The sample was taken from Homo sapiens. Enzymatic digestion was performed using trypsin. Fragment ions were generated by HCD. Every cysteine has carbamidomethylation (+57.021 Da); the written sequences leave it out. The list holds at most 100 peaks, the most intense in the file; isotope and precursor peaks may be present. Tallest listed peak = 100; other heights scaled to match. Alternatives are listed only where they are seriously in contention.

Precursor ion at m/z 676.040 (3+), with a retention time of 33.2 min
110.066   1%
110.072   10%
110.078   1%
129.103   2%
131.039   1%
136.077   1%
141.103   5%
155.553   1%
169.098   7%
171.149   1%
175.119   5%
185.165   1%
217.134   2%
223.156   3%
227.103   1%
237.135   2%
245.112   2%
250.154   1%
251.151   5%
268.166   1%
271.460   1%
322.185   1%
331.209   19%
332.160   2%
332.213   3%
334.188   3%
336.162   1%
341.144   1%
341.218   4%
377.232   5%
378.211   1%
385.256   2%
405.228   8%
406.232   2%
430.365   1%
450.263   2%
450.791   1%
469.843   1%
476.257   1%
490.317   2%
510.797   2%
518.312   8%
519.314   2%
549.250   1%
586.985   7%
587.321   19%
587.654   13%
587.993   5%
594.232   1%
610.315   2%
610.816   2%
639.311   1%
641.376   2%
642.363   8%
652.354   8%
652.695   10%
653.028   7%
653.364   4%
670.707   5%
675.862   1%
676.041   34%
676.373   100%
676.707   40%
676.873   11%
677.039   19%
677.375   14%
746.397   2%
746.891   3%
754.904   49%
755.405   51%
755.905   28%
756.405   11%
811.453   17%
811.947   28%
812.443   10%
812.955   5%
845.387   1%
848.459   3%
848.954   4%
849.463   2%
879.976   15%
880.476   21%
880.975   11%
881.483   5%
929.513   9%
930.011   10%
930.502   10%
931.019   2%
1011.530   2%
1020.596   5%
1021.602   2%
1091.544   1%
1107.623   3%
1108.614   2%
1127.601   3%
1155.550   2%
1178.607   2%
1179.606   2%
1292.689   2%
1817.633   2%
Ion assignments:
y(1)+: 175.12
y(3)+: 331.21
y(6)+: 642.36
y(10)+: 1127.60
y(13)++: 754.90
y(14)++: 811.45
y(15)++: 879.98
y(15)+++: 586.99
y(16)++: 929.51
b(2)+: 169.10
b(3)+: 268.17
b(4)+: 405.23
b(5)+: 518.31
b(8)++: 450.26
b(15)++: 848.46
y(13)-NH3++: 746.40
b(3)-H2O+: 250.15
b(10)-H2O+: 1107.62
a(2)+: 141.10
a(4)+: 377.23
a(5)+: 490.32
parent+++: 676.04
int. HL-CO: 223.16
int. PE: 227.10
int. VH: 237.14
int. HL: 251.15
int. PVH: 334.19
imm(H): 110.07
y(3)+ iso1: 332.21
b(4)+ iso1: 406.23
b(5)+ iso1: 519.31
y(13)++ iso1: 755.41
y(13)++ iso2: 755.91
y(13)++ iso3: 756.41
b(15)++ iso1: 848.95
b(15)++ iso2: 849.46
y(15)++ iso1: 880.48
y(15)++ iso2: 880.98
y(15)++ iso3: 881.48
y(16)++ iso1: 930.01
Peptide call: APVHLPQRPEMKPVDVGR
ID confidence: 90%
Calculated monoisotopic mass: 2025.0942 Da; Matched intensity: 50%; Bond coverage: 8 of 17; Protein's organism: Homo sapiens; Neutral mass: 2025.098 Da; Stretches of unproven order: A1-P2, P6-R8, P9-K12, P13-D15, V16-G17